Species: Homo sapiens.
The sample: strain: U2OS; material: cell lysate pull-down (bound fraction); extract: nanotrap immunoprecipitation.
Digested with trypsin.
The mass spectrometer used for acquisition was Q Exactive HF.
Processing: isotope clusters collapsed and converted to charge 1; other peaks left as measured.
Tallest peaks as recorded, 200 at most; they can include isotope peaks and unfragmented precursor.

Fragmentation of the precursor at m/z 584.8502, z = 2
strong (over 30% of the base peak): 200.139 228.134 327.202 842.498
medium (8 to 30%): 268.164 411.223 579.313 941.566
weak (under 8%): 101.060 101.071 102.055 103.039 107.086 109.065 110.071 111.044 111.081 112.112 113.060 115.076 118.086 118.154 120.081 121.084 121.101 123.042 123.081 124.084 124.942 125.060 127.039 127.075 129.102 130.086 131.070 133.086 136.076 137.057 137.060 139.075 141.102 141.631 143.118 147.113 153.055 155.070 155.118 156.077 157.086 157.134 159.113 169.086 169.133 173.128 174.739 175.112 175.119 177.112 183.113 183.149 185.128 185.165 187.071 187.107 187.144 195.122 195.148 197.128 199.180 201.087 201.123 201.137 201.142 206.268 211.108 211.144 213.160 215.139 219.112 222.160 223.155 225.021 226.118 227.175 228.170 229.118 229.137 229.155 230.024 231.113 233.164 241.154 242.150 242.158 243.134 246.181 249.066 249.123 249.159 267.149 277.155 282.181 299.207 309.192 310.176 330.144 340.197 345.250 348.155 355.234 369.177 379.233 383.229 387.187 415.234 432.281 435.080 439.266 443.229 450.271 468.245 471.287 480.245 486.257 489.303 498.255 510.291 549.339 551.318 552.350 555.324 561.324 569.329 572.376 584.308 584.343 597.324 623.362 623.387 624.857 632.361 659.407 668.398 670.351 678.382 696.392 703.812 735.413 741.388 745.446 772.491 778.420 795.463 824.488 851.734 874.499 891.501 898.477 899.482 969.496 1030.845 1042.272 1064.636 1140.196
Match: NLVPLAESVVK
Probability correct: 99%
Molecular formula: C53H93N13O16
Monoisotopic mass: 1167.6863 Da
Precursor error: -0.4 ppm
Matched intensity: 69%
Taxon: Homo sapiens
Neutral mass: 1167.686 Da
Labelled peaks:
147.113 y1+
246.181 y2+
345.250 y3+
432.281 y4+
561.324 y5+
632.361 y6+
745.446 y7+
842.498 y8+
941.566 y9+
471.287 y9++
228.134 b2+
327.202 b3+
129.102 y1-H2O+
130.086 y1-NH3+
228.170 y2-H2O+
229.155 y2-NH3+
824.488 y8-H2O+
211.108 b2-NH3+
309.192 b3-H2O+
310.176 b3-NH3+
200.139 a2+
299.207 a3+
157.134 LA-CO internal
159.113 SV-CO internal
169.133 VP-CO internal
183.149 PL-CO internal
185.128 LA internal
185.165 LV-CO internal
187.107 SV internal
197.128 VP internal
201.087 AE internal
211.144 PL internal
213.160 LV internal
282.181 PLA internal
387.187 AESV internal
411.223 PLAE internal
498.255 PLAES internal
597.324 PLAESV internal
102.055 immonium E
229.137 b2+ isotope